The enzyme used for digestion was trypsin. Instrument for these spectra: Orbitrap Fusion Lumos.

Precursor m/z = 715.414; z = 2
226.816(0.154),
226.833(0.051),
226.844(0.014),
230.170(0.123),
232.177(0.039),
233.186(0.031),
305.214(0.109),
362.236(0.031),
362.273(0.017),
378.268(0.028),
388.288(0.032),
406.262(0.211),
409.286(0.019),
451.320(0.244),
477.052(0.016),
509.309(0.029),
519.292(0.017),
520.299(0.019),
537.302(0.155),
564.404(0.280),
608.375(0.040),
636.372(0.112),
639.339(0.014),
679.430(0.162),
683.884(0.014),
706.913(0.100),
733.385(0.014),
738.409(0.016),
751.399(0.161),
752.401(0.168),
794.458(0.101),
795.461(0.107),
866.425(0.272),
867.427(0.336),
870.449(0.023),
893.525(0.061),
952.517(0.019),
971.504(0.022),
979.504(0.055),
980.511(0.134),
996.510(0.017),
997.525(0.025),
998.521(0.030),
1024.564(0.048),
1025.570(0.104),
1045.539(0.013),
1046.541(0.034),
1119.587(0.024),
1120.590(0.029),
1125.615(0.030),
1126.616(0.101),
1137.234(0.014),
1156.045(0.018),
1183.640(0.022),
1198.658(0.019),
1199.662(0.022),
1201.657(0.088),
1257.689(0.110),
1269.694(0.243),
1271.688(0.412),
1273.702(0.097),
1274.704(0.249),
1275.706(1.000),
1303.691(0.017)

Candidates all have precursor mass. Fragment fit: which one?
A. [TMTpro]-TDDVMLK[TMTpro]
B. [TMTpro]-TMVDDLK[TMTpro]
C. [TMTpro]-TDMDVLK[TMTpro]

Option B. Match counts for b and y ions: 6 for A, 12 for B and 6 for C.

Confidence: almost certain
Interpreted peaks:
y(2) 564.404
b(5) 866.425
y(1) 451.320
b(1) 406.262
y(3) 679.430
b(4) 751.399
b(2) 537.302
b(3) 636.372
tag ion 305.214
y(4) 794.458
y(5) 893.525
b(6) 979.504
y(6) 1024.564
a(3) 608.375
a(2) 509.309
a(1) 378.268
b(2)-H2O 519.292
b(4)-H2O 733.385